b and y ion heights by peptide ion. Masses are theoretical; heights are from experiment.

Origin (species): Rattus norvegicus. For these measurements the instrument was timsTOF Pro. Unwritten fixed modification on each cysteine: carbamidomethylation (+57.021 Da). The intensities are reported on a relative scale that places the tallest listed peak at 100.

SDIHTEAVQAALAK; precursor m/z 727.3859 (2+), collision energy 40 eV
331.234/87 = y(3),453.209/88 = b(4)
473.308/52 = y(5),554.257/55 = b(5)
601.367/100 = y(6),683.299/87 = b(6)
754.337/94 = b(7),771.472/25 = y(8)
853.405/53 = b(8),900.515/89 = y(9)
1001.563/41 = y(10)

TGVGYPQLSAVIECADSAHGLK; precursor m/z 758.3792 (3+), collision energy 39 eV
315.166/38 = b(4),478.230/64 = b(5)
544.245/38 = y(10)++,575.282/13 = b(6)
612.346/36 = y(6),703.341/16 = b(7)
727.373/26 = y(7),729.356/5 = y(14)++
798.410/6 = y(8),898.454/27 = y(17)++
903.457/20 = b(9),958.441/32 = y(9)
974.494/100 = b(10),979.986/38 = y(18)++
1007.470/28 = b(20)++,1008.496/44 = y(19)++
1087.484/22 = y(10),1186.647/38 = b(12)
1200.568/7 = y(11),1370.673/13 = y(13)
1570.789/22 = y(15)

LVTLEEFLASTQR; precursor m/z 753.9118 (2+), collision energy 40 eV
303.178/24 = y(2),314.207/63 = b(3)
404.225/50 = y(3),427.292/52 = b(4)
491.257/100 = y(4),556.334/42 = b(5)
562.294/28 = y(5),675.378/76 = y(6)
685.377/55 = b(6),822.447/44 = y(7)
832.445/5 = b(7),945.529/27 = b(8)
951.489/85 = y(8),1080.532/38 = y(9)
1193.616/19 = y(10),1294.664/29 = y(11)

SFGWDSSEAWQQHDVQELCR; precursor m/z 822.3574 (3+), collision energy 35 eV
235.108/36 = b(2),292.129/21 = b(3)
335.150/46 = y(2),478.208/41 = b(4)
593.235/52 = b(5),680.267/31 = b(6)
749.846/68 = y(11)++,785.365/54 = y(12)++
804.403/66 = y(6),849.886/70 = y(13)++
893.402/46 = y(14)++,896.342/6 = b(8)
936.918/59 = y(15)++,994.432/75 = y(16)++
1056.489/37 = y(8),1087.471/17 = y(17)++
1115.982/100 = y(18)++,1312.606/29 = y(10)

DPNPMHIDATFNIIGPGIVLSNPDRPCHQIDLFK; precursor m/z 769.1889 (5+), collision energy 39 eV
318.192/4 = y(5)++,327.130/33 = b(3)
403.187/31 = b(7)++,407.265/28 = y(3)
424.183/26 = b(4),496.219/22 = b(9)++
522.292/30 = y(4),546.743/59 = b(10)++
579.292/32 = y(9)++,620.277/61 = b(11)++
635.376/33 = y(5),657.343/24 = y(10)++
677.298/26 = b(12)++,692.282/25 = b(6)
714.856/25 = y(11)++,733.840/35 = b(13)++
763.383/34 = y(12)++,763.435/14 = y(6)
805.366/14 = b(7),820.404/17 = y(13)++
863.920/38 = y(14)++,867.419/13 = b(16)++
900.494/13 = y(7),920.393/16 = b(8)
920.462/100 = y(15)++,969.996/33 = y(16)++
991.430/15 = b(9),1002.006/15 = b(19)++
1026.538/14 = y(17)++,1055.049/21 = y(18)++
1092.478/20 = b(10),1103.576/27 = y(19)++
1132.086/10 = y(20)++,1188.628/23 = y(21)++
1239.546/12 = b(11),1353.589/30 = b(12)
1391.703/5 = b(26)++,1466.673/13 = b(13)
1639.801/7 = y(13)

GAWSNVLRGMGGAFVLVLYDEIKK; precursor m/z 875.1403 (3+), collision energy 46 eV
402.177/45 = b(4),471.251/21 = b(9)++
504.292/52 = y(8)++,517.334/83 = y(4)
565.282/77 = b(11)++,593.793/60 = b(12)++
615.289/75 = b(6),629.311/18 = b(13)++
632.361/31 = y(5),702.846/71 = b(14)++
728.373/42 = b(7),752.380/100 = b(15)++
795.425/10 = y(6),808.922/55 = b(16)++
884.474/48 = b(8),908.509/71 = y(7)
941.495/66 = b(9),948.524/59 = y(17)++
1007.577/37 = y(8),1072.536/47 = b(10)
1111.622/57 = y(20)++,1120.661/38 = y(9)
1219.730/9 = y(10),1257.616/65 = b(13)
1404.684/41 = b(14)

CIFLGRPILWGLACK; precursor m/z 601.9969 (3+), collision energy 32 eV
246.136/22 = y(4)++,274.122/16 = b(2)
378.181/29 = y(3),421.190/11 = b(3)
491.265/23 = y(4),529.297/48 = y(9)++
548.286/23 = y(5),607.347/17 = y(10)++
635.858/21 = y(11)++,657.363/22 = b(11)++
692.400/50 = y(12)++,734.365/21 = y(6)
747.397/11 = b(6),765.934/100 = y(13)++
822.476/19 = y(14)++,847.449/12 = y(7)
1057.586/6 = y(9),1070.618/13 = b(9)

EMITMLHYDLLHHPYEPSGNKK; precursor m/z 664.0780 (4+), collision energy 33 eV
261.090/8 = b(2),267.156/45 = y(5)++
275.208/42 = y(2),315.682/100 = y(6)++
510.261/74 = y(9)++,533.304/48 = y(5)
578.791/91 = y(10)++,606.263/21 = b(5)
630.357/81 = y(6),759.400/49 = y(7)
817.918/56 = y(14)++,899.450/55 = y(15)++
967.979/41 = y(16)++,1019.516/55 = y(9)